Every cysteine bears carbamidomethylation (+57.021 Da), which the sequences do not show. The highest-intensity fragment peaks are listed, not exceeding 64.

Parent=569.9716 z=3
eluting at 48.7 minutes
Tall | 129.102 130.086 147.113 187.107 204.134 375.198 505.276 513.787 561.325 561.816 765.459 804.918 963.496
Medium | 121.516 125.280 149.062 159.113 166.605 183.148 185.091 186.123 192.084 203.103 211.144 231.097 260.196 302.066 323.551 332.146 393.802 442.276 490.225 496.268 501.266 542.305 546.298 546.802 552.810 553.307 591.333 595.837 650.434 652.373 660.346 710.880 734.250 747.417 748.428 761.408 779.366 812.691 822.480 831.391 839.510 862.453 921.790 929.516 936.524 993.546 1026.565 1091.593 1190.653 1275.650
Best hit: VSTTEVKTDGVTTELK
Estimated confidence: 0.99
Chemical formula: C72H126N18O29; Calculated monoisotopic mass: 1706.8938 Da; Precursor error: -0.5 ppm; Matched intensity: 38%; Protein match: SWI/SNF-related matrix-associated actin-dependent regulator of chromatin subfamily E member 1-like isoform X1 (LOC113500358, A0A7E5W8B8); Location: 422-437; Taxon: Trichoplusia ni; Precursor neutral mass: 1706.893 Da
Fragment matches:
  147.11 y1+
  260.20 y2+
  591.33 y5+
  747.42 y7+
  862.45 y8+
  963.50 y9+
  1091.59 y10+
  546.30 y10++
  1190.65 y11+
  595.84 y11++
  710.88 y13++
  761.41 y14++
  804.92 y15++
  187.11 b2+
  660.35 b13++
  129.10 y1-H2O+
  130.09 y1-NH3+
  159.11 a2+
  332.15 int(TTE)
  546.80 y10++ M+1

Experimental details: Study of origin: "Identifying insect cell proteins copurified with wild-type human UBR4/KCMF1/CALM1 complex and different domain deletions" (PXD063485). The sample was obtained from Trichoplusia ni. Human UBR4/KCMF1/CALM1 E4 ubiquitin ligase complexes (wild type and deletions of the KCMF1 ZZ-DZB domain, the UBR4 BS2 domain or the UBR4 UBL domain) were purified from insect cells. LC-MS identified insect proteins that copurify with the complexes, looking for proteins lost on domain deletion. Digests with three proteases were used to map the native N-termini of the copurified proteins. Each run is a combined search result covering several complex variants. Recorded for this sample: strain: High Five cells; material: purified recombinant human UBR4/KCMF1/CALM1 complex with copurified insect proteins; extract: HisTrap affinity and size-exclusion purification. Digestion enzyme: trypsin. Tandem mass spectra were obtained on Orbitrap Exploris 480 by means of HCD fragmentation.